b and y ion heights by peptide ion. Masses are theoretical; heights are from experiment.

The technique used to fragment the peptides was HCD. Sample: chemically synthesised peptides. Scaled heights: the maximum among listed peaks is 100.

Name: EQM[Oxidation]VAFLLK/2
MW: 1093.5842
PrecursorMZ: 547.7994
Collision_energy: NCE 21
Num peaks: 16
147.1128 24 y1
258.1085 12 b2
260.1969 23 y2
373.2809 32 y3
405.1439 3 b3
419.2488 35 y7^2
483.2781 5 y8^2
504.2122 2 b4
520.3494 46 y4
575.2494 2 b5
591.3865 100 y5
690.4549 41 y6
722.3178 1 b6
835.4019 2 b7
837.4903 36 y7
948.4859 2 b8

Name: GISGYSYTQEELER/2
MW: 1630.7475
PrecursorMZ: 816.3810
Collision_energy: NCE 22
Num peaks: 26
171.1128 19 b2
175.1190 17 y1
258.1448 14 b3
304.1616 17 y2
315.1663 8 b4
417.2456 17 y3
478.2296 39 b5
546.2882 17 y4
565.2617 19 b6
577.7698 3 y9^2
659.3015 11 y10^2
675.3308 22 y5
687.8123 19 y11^2
728.3250 14 b7
731.3282 100 y12^2
803.3893 31 y6
829.3727 6 b8
904.4371 64 y7
957.4312 3 b9
1067.5004 47 y8
1086.4739 3 b10
1154.5323 97 y9
1215.5165 3 b11
1317.5957 14 y10
1374.6172 14 y11
1461.6492 17 y12

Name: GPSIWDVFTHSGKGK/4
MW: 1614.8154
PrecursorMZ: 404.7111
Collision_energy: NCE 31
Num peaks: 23
147.1128 13 y1
155.0815 32 b2
204.1343 26 y2
242.1135 39 b3
287.8241 6 y8^3
307.1745 71 y6^2
332.2292 5 y3
355.1976 13 b4
357.6983 56 y7^2
389.2507 18 y4
431.2325 100 y8^2
476.2827 66 y5
480.7667 30 y9^2
520.2719 3 y14^3
538.2802 33 y10^2
541.2769 6 b5
613.3416 53 y6
631.3198 6 y11^2
656.3038 22 b6
714.3893 37 y7
861.4577 20 y8
960.5261 2 y9
1075.5531 2 y10